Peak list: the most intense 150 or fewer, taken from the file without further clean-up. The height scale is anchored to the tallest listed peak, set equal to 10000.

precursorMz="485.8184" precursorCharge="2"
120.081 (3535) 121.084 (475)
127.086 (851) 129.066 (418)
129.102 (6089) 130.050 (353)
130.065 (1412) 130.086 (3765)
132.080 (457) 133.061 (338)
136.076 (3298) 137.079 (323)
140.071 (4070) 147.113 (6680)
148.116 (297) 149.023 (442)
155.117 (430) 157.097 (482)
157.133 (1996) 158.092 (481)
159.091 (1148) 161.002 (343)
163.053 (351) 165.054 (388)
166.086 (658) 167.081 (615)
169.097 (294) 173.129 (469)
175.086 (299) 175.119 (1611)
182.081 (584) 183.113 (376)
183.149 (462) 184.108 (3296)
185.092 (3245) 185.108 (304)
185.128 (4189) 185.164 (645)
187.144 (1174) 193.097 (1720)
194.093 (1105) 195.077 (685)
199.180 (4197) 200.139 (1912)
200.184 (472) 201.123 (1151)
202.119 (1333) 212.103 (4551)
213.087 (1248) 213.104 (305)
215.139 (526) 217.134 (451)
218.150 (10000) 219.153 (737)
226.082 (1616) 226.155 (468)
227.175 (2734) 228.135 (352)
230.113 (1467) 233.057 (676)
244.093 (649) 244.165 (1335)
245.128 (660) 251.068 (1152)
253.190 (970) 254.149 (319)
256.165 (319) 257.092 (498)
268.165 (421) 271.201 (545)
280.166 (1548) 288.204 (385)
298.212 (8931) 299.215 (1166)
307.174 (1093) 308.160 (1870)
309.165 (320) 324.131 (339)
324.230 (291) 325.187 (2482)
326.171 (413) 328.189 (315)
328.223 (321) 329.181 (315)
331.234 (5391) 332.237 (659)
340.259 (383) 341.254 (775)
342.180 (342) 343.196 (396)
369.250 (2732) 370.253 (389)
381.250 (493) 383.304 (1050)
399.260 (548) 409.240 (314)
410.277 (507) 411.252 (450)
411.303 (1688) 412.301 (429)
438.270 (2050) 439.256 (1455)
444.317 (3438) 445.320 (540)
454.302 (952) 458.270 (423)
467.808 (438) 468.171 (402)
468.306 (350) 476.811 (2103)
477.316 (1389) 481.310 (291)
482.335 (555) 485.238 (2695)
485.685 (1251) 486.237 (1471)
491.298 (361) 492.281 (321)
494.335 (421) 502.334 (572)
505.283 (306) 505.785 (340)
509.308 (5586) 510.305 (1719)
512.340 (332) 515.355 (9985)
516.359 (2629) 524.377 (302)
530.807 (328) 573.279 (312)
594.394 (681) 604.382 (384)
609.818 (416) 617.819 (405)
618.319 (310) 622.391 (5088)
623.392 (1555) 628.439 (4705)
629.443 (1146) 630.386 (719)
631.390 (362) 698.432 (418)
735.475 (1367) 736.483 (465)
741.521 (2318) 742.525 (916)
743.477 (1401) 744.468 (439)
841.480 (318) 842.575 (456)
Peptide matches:
1) QTLIALLAK (confident, 99%)
Modifications: none; Monoisotopic mass: 969.6223 Da; Cleavages seen: 8 of 8; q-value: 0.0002; Protein: Aminopeptidase (PTSG_02947, F2U3T3); Residues: 665-673
Fragment annotation: y1 147.113, y2 218.150, y3 331.234, y4 444.317, y5 515.355, y6 628.439, y7 741.521, y8 842.575, b2 230.113, b3 343.196, y1-H2O 129.102, y1-NH3 130.086, y2-H2O 200.139, y2-NH3 201.123, b2-H2O 212.103, b2-NH3 213.087, b3-H2O 325.187, b3-NH3 326.171, b4-H2O 438.270, b4-NH3 439.256, b5-H2O 509.308, b6-H2O 622.391, b7-H2O 735.475, a2 202.119, precursor-H2O^2+ 476.811, int. IA-CO 157.133, int. IA 185.128, int. TL-CO 187.144, int. LI-CO 199.180, int. TL 215.139, int. LI 227.175, int. LIA 298.212, int. TLI 328.223, int. ALLA 369.250, int. TLIA 399.260, y1 isotope 148.116, int. LI-CO isotope 200.184, b2-H2O isotope 213.104, y2 isotope 219.153, int. LIA isotope 299.215, y3 isotope 332.237, int. ALLA isotope 370.253, y4 isotope 445.320, precursor-H2O^2+ isotope 477.316, y5 isotope 516.359, b6-H2O isotope 623.392, y6 isotope 629.443, b7-H2O isotope 736.483, y7 isotope 742.525

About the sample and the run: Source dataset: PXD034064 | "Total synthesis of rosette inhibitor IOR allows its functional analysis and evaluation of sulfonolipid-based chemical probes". The proteins underwent trypsin digestion.